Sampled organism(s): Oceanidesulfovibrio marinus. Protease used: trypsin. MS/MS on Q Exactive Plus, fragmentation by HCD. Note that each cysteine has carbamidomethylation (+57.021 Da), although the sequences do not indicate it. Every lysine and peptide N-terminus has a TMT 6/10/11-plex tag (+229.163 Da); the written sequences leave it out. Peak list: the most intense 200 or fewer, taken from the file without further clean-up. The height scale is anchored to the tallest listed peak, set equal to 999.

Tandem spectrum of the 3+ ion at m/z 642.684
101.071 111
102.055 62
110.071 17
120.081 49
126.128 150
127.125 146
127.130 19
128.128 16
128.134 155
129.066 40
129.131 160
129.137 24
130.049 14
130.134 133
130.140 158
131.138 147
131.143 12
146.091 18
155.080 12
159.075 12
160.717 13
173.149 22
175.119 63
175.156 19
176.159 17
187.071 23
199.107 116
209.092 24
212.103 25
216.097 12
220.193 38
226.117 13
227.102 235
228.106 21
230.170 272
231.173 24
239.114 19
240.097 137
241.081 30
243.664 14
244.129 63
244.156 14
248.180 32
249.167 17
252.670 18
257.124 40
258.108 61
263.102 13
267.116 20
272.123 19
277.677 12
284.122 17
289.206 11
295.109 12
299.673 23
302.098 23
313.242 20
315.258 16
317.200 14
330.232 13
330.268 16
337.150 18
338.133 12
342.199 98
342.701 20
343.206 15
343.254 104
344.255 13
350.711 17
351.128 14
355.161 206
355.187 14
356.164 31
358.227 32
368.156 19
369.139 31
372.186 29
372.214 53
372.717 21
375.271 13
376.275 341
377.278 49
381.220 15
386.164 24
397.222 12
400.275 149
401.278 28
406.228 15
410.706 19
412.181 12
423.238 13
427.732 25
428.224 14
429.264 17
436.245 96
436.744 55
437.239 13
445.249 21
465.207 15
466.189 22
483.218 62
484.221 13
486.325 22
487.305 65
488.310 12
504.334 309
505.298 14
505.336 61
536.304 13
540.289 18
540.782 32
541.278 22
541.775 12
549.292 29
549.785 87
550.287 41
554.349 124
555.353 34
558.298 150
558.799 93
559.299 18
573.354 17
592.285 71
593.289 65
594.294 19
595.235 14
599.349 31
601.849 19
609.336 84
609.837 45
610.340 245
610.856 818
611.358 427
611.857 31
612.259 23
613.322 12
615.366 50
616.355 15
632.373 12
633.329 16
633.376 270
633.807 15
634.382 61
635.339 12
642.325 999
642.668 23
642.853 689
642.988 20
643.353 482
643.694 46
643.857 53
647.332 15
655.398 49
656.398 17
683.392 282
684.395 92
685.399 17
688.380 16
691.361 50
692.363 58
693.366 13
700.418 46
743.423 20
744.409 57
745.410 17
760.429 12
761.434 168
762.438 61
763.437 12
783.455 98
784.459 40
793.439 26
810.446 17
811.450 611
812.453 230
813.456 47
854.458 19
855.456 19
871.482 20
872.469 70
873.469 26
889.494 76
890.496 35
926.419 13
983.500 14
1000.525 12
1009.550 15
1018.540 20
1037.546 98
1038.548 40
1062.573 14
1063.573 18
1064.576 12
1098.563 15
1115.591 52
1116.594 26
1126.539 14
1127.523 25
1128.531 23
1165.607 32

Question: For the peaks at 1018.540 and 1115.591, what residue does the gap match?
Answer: The match is proline (P): gap 97.051, residue mass 97.053.

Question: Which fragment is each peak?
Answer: y1 +K (376.275); y2 +Q (504.334); y2^2 (252.670); y3 +E (633.376); y4 +Q (761.434); y4^2 (381.220); y5 +Q (889.494); y5^2 (445.249); y6 +E (1018.540); y7 +P (1115.591); y7^2 (558.298); b1 +L (343.254); b2 +G (400.275); b4 +PG (554.349); b5 +E (683.392); b6 +Q (811.450); b8 +PE (1037.546); b9 +Q (1165.607); y2-H2O (486.325); y2-NH3 (487.305); y2-NH3^2 (244.156); y3-H2O (615.366); y3-NH3 (616.355); y4-H2O (743.423); y4-NH3 (744.409); y4-H2O^2 (372.214); y5-H2O (871.482); y5-NH3 (872.469); y5-H2O^2 (436.245); y6-H2O (1000.525); y7-NH3 (1098.563); y7-H2O^2 (549.292); y7-NH3^2 (549.785); y8-H2O^2 (613.322); b6-H2O (793.439); a1 (315.258); a5 (655.398); a6 (783.455); a8 (1009.550); GP internal (155.080); GE-CO internal (159.075); GE internal (187.071); PE-CO internal (199.107); PE-H2O internal (209.092); GPG internal (212.103); QP internal (226.117); PE internal (227.102); EQ-H2O internal (240.097); QQ internal (257.124); EQ internal (258.108); PGE internal (284.122); EQP-H2O internal (337.150); EQP internal (355.161); EQQ-H2O internal (368.156); EQQ internal (386.164); PGEQ internal (412.181); QPEQ internal (483.218); PEQQE internal (612.259); imm. Q (101.071); imm. E (102.055); cleaved tag (230.170); reporter (126.128); reporter (127.125); reporter (127.130); reporter (128.128); reporter (128.134); reporter (129.131); reporter (129.137); reporter (130.134); reporter (130.140); reporter (131.138); reporter (131.143); PE internal M+1 (228.106); cleaved tag M+1 (231.173); b1 M+1 (344.255); EQP internal M+1 (356.164); y4-H2O^2 M+1 (372.717); y1 M+1 (377.278); b2 M+1 (401.278); y5-H2O^2 M+1 (436.744); QPEQ internal M+1 (484.221); y2-NH3 M+1 (488.310); y2 M+1 (505.336); y7-NH3^2 M+1 (550.287); b4 M+1 (555.353); y7^2 M+1 (558.799); y7^2 M+2 (559.299); y3 M+1 (634.382); a5 M+1 (656.398); b5 M+1 (684.395); b5 M+2 (685.399); y4-NH3 M+1 (745.410); y4 M+1 (762.438); y4 M+2 (763.437); a6 M+1 (784.459); b6 M+1 (812.453); b6 M+2 (813.456); y5-NH3 M+1 (873.469); y5 M+1 (890.496); b8 M+1 (1038.548); y7 M+1 (1116.594)

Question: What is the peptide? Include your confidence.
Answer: LGPGEQPEQQEQK [99%]

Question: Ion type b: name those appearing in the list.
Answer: b1, b2, b4, b5, b6, b8 and b9.

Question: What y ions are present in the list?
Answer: y1, y2, y3, y4, y5, y6 and y7.